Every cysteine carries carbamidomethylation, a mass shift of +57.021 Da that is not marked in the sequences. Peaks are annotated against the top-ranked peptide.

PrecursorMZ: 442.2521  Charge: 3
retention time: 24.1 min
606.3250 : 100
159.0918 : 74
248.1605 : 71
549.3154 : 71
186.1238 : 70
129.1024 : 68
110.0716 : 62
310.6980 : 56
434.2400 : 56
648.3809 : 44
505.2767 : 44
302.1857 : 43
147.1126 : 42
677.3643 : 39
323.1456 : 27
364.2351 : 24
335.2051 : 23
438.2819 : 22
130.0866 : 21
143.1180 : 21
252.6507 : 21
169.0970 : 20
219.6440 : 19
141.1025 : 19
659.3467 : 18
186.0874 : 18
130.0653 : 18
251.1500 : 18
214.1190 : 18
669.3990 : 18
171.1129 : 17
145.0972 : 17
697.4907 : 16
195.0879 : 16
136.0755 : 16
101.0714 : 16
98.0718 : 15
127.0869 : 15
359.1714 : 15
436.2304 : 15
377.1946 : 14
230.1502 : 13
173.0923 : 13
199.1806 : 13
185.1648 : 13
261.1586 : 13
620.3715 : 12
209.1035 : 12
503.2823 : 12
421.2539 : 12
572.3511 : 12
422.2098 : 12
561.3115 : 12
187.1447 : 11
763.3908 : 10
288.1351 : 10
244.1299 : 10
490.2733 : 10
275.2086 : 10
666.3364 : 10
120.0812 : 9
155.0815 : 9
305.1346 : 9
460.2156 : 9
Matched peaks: {"y1 +K": 147.11, "y2 +T": 248.16, "y3 +W": 434.24, "y4 +A": 505.28, "y5 +T": 606.33, "y6 +A": 677.36, "b3 +LLH": 364.24, "b4 +G": 421.25, "b5 +Q": 549.32, "b6 +V": 648.38, "y1-H2O": 129.10, "y1-NH3": 130.09, "y2-H2O": 230.15, "y6-H2O": 659.35, "a2": 199.18, "int VA-CO": 143.12, "int AT-CO": 145.10, "int AT-H2O": 155.08, "int VA": 171.11, "int AT": 173.09, "int GQ": 186.09, "int HG": 195.09, "int ATA": 244.13, "int LH": 251.15, "int WT": 288.14, "int HGQ": 323.15, "int TAW": 359.17, "int LHGQ": 436.23, "int TAWT": 460.22, "imm(Q)": 101.07, "imm(H)": 110.07, "imm(W)": 159.09}
Top hit: LLHGQVATAWTK, near certain, 99%
Modifications: none
Formula: C61H97N17O16
Calculated monoisotopic mass: 1323.7299 Da
Mass error: +3.4 ppm
Matched intensity: 63%
Bond coverage: 9 of 11
Protein: PTS system mannose-specific EIIAB component (ANACAC_03618, B0MJ13)
Position in protein: 175-186
Species: Anaerostipes caccae
Neutral mass: 1323.734 Da

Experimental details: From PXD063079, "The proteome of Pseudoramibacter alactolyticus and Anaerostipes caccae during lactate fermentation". Organisms in this study: Anaerostipes caccae and Pseudoramibacter alactolyticus. Recorded for this sample: material: cells; time: mid-exponential phase. Digestion: trypsin. These are HCD spectra acquired on Q Exactive.